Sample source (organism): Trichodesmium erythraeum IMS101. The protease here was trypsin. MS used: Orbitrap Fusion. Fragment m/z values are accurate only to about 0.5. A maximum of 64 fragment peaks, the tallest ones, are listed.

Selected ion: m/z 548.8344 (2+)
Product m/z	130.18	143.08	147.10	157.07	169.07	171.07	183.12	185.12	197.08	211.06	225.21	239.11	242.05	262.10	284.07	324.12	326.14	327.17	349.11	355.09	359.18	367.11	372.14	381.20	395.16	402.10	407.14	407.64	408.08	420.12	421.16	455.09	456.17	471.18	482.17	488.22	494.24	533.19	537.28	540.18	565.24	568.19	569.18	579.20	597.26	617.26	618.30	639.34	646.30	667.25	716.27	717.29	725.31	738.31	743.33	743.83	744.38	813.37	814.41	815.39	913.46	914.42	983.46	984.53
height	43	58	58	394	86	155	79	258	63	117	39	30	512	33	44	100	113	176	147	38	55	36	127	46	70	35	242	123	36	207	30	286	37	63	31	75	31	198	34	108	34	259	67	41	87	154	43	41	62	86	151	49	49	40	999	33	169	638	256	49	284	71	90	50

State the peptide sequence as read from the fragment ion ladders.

The neutral mass calculated from the precursor m/z 548.8344 and charge 2+ is 1095.654 Da.

y ions in order from the C-terminus, measured from water plus a proton (19.018):
y1 147.10: +128.08 = K/Q
y3 359.18: +212.08 = possibly D + P, or L/I + V (order not shown)
y4 488.22: +129.04 = E
y5 617.26: +129.04 = E
y6 716.27: +99.01 = V
y7 813.37: +97.10 = P
y9 983.46: +170.09 = possibly A + V, or G + L/I (order not shown)
Going from the last y ion to the whole peptide (MH+): 113.20 = L/I

b series, N-terminal residue first, counted from a proton (1.007):
b2 171.07: +170.06 = possibly A + V, or G + L/I (order not shown)
b3 284.07: +113.00 = L/I
b4 381.20: +97.13 = P
b ion 738.31: +357.11 = residues not identified by this step
The last b ion falls 340.34 short of MH+ minus water, which corresponds to residues not identified by this step

Between the cleavages of b 171.07 and y 983.46, by the precursor mass: 56.86 = G

That gives LGLPVEE[gap 212.08](K/Q); these steps do not settle the rest. Leu and Ile weigh the same, so both are written L.

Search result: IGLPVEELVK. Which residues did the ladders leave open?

212.08: LV, 212.152 by calculation
Calculated mass 1095.654 Da; observed 1095.654 Da.

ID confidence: near certain
Peak annotations: 147.10 is y1 | 359.18 is y3 | 488.22 is y4 | 617.26 is y5 | 716.27 is y6 | 813.37 is y7 | 407.14 is y7^2 | 983.46 is y9 | 171.07 is b2 | 284.07 is b3 | 381.20 is b4 | 738.31 is b7 | 471.18 is y4-NH3 | 143.08 is a2 | 618.30 is y5 M+1 | 717.29 is y6 M+1 | 814.41 is y7 M+1 | 984.53 is y9 M+1